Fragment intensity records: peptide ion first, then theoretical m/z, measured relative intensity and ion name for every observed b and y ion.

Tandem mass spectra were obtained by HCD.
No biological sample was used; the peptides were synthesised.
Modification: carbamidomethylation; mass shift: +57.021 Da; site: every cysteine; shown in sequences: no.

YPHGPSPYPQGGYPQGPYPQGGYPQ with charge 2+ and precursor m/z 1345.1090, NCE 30
147.076  0.093 (y1+)
244.129  1.000 (y2+)
261.123  0.033 (b2+)
398.182  0.038 (b3+)
407.193  0.103 (y3+)
455.204  0.015 (b4+)
464.214  0.004 (y4+)
521.235  0.033 (y5+)
552.257  0.005 (b5+)
639.289  0.089 (b6+)
649.294  0.014 (y6+)
701.315  0.014 (b13++)
736.341  0.034 (b7+)
746.347  0.451 (y7+)
813.870  0.011 (b15++)
842.381  0.024 (b16++)
890.908  0.012 (b17++)
899.405  0.158 (b8+)
909.410  0.013 (y8+)
972.439  0.040 (b18++)
996.457  0.008 (b9+)
1006.463  0.042 (y9+)
1020.966  0.009 (b19++)
1063.484  0.091 (y10+)
1084.995  0.027 (b20++)
1113.506  0.037 (b21++)
1124.516  0.052 (b10+)
1142.016  0.033 (b22++)
1181.537  0.028 (b11+)
1191.543  0.007 (y11+)
1215.051  0.018 (y23++)
1223.548  0.044 (b23++)
1238.559  0.062 (b12+)
1288.596  0.153 (y12+)
1401.622  0.232 (b13+)
1451.659  0.007 (y13+)
1498.675  0.009 (b14+)
1626.734  0.059 (b15+)
1683.755  0.062 (b16+)
1780.808  0.008 (b17+)
1790.813  0.006 (y17+)
1943.871  0.041 (b18+)

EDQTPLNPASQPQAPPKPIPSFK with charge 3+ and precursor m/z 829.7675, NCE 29
147.113  0.034 (y1+)
245.077  0.026 (b2+)
294.181  0.026 (y2+)
373.135  0.170 (b3+)
474.183  0.198 (b4+)
478.266  0.259 (y4+)
505.805  0.142 (y9++)
653.880  0.213 (y12++)
684.320  0.039 (b6+)
688.403  0.118 (y6+)
717.909  0.028 (y13++)
761.425  0.056 (y14++)
796.943  0.042 (y15++)
798.363  0.066 (b7+)
845.470  1.000 (y16++)
902.491  0.172 (y17++)
913.551  0.028 (y8+)
959.033  0.062 (y18++)
1005.518  0.021 (b19++)
1007.560  0.760 (y19++)
1010.603  0.344 (y9+)
1058.083  0.102 (y20++)
1081.641  0.070 (y10+)
1209.699  0.018 (y11+)
1306.752  0.349 (y12+)

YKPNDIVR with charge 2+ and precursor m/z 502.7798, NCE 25
175.119  0.012 (y1+)
274.187  0.003 (y2+)
292.166  0.306 (b2+)
357.201  0.124 (y6++)
387.271  0.019 (y3+)
389.218  0.001 (b3+)
421.248  0.070 (y7++)
502.298  0.009 (y4+)
616.341  0.014 (y5+)
618.288  0.006 (b5+)
713.394  1.000 (y6+)
731.372  0.001 (b6+)
830.441  0.003 (b7+)
841.489  0.002 (y7+)

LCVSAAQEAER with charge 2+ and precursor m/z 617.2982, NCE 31
175.119  0.180 (y1+)
274.122  0.815 (b2+)
304.162  0.037 (y2+)
373.190  0.110 (b3+)
375.199  0.073 (y3+)
431.207  0.023 (y8++)
460.222  0.029 (b4+)
504.241  0.072 (y4+)
560.756  0.044 (y10++)
602.297  0.023 (b6+)
632.300  0.173 (y5+)
703.337  0.367 (y6+)
774.374  0.210 (y7+)
861.406  1.000 (y8+)
960.474  0.764 (y9+)
1120.505  0.061 (y10+)

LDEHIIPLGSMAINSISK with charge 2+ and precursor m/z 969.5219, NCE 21
234.145  0.043 (y2+)
434.261  0.017 (y4+)
495.220  0.146 (b4+)
548.304  0.034 (y5+)
608.304  0.504 (b5+)
661.388  0.015 (y6+)
721.388  0.936 (b6+)
732.425  0.014 (y7+)
790.945  0.071 (y15++)
796.411  0.022 (b15++)
855.466  0.257 (y16++)
896.469  0.013 (b17++)
931.525  0.045 (b8+)
950.498  0.024 (y9+)
988.546  0.011 (b9+)
1007.519  0.059 (y10+)
1120.603  0.012 (y11+)
1206.619  0.018 (b11+)
1217.656  1.000 (y12+)
1330.740  0.312 (y13+)
1390.740  0.028 (b13+)
1443.824  0.051 (y14+)

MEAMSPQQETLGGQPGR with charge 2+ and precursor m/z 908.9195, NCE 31
175.119  0.054 (y1+)
232.140  0.047 (y2+)
261.090  0.288 (b2+)
329.193  0.324 (y3+)
332.127  0.469 (b3+)
457.252  0.032 (y4+)
463.168  0.027 (b4+)
514.273  0.076 (y5+)
550.200  0.026 (b5+)
571.295  0.278 (y6+)
634.323  0.237 (y12++)
677.839  0.050 (y13++)
684.379  0.126 (y7+)
775.311  0.009 (b7+)
785.426  0.223 (y8+)
914.469  0.205 (y9+)
1042.528  0.220 (y10+)
1170.586  0.076 (y11+)
1267.639  1.000 (y12+)
1354.671  0.384 (y13+)
1485.711  0.086 (y14+)
1556.749  0.060 (y15+)

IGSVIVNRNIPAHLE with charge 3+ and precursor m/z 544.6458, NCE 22
148.060  0.030 (y1+)
171.113  0.297 (b2+)
258.145  0.117 (b3+)
261.145  0.037 (y2+)
283.650  0.040 (y5++)
357.213  0.105 (b4+)
398.203  0.027 (y3+)
420.259  0.013 (b8++)
469.241  0.007 (y4+)
470.297  0.043 (b5+)
475.264  0.012 (y8++)
477.280  0.085 (b9++)
532.286  0.105 (y9++)
533.822  0.116 (b10++)
566.293  0.333 (y5+)
569.366  0.011 (b6+)
581.820  0.357 (y10++)
638.362  0.662 (y11++)
679.377  0.009 (y6+)
686.396  0.058 (b13++)
687.896  0.195 (y12++)
731.412  0.590 (y13++)
742.938  0.009 (b14++)
759.923  1.000 (y14++)
793.420  0.009 (y7+)
953.553  0.030 (b9+)
1063.564  0.003 (y9+)
1066.637  0.006 (b10+)
1162.633  0.002 (y10+)